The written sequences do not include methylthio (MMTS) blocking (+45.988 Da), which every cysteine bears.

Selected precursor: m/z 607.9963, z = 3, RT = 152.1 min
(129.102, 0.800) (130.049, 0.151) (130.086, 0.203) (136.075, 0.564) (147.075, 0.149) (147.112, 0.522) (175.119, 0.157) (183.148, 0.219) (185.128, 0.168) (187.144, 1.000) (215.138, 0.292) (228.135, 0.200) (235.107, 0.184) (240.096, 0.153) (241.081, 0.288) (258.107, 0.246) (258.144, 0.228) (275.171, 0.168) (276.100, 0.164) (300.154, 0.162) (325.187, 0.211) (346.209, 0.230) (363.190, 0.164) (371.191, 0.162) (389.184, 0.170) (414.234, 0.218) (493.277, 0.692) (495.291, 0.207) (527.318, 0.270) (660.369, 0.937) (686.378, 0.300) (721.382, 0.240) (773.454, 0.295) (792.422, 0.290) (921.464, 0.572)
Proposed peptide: FVKGDLLQEAIDFAQK
Assignment confidence: near certain, 99%
Modified residues: none
Theoretical neutral mass: 1820.9672 Da
Explained intensity: 52%
Bond coverage: 9 of 15
From protein: Probable proteasome subunit alpha type-7 (PRE10, P21242)
Organism: Saccharomyces cerevisiae
Residues whose order the peaks leave open: F1-L6, I11-D12
What each peak is:
129.10: y1-H2O
130.09: y1-NH3
147.11: y1
258.14: y2-NH3
275.17: y2
300.15: internal AID
346.21: y3
371.19: internal LQE
414.23: internal KGDL
493.28: y4
660.37: b6
721.38: y6
773.45: b7
792.42: y7
921.46: y8

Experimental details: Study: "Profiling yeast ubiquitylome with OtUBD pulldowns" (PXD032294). The sample was obtained from Saccharomyces cerevisiae. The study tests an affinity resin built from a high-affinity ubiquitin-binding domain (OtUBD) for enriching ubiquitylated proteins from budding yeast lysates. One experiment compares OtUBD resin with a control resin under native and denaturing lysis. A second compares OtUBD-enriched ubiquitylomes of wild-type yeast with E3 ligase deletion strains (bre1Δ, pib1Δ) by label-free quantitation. The protease here was trypsin. Measurements were performed with Q Exactive as the instrument.